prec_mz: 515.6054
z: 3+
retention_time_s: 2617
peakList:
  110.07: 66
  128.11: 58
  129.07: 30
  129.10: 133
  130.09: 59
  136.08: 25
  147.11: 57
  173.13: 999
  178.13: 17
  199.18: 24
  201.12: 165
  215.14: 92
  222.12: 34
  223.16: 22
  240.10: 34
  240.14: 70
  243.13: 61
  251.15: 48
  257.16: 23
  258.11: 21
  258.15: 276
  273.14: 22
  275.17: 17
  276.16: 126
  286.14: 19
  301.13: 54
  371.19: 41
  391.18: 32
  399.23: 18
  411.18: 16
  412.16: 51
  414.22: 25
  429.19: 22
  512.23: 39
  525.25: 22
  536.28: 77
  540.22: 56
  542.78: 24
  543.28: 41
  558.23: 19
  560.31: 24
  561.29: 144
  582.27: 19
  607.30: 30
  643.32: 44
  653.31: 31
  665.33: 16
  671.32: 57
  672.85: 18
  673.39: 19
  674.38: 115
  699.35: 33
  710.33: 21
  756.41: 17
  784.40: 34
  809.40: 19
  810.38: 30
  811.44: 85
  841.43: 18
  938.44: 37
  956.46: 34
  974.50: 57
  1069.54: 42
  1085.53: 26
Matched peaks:
147.11 → y1 +K
276.16 → y2 +Q(+0.98)
391.18 → y3 +D
561.29 → y5 +GL
674.38 → y6 +L
811.44 → y7 +H
974.50 → y8 +Y
672.85 → y11++ +LEQ
201.12 → b2 +SL
129.10 → y1-H2O
130.09 → y1-NH3
258.15 → y2-H2O
543.28 → y5-H2O
1085.53 → y9-NH3
542.78 → y9-H2O++
607.30 → y10-H2O++
173.13 → a2
215.14 → int(LE-CO)
223.16 → int(HL-CO)
240.10 → int(EQ-H2O)
243.13 → int(LE)
251.15 → int(HL)
258.11 → int(EQ)
273.14 → int(YH-CO)
286.14 → int(GLD)
301.13 → int(YH)
371.19 → int(LEQ)
399.23 → int(LGLD)
414.22 → int(YHL)
429.19 → int(QYH)
558.23 → int(EQYH)
110.07 → imm(H)
136.08 → imm(Y)
Leading candidate: SLLEQYHLGLDQ(+0.98)K [very strong, 99%]
Modifications: deamidation on Q12
Chemical formula: C69H109N17O23
Theoretical neutral mass: 1543.7882 Da
Intensity explained: 74%
Backbone bonds with an ion: 8 of 12

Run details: Organism: Homo sapiens. Digestion enzyme: trypsin. The fragments were produced by HCD.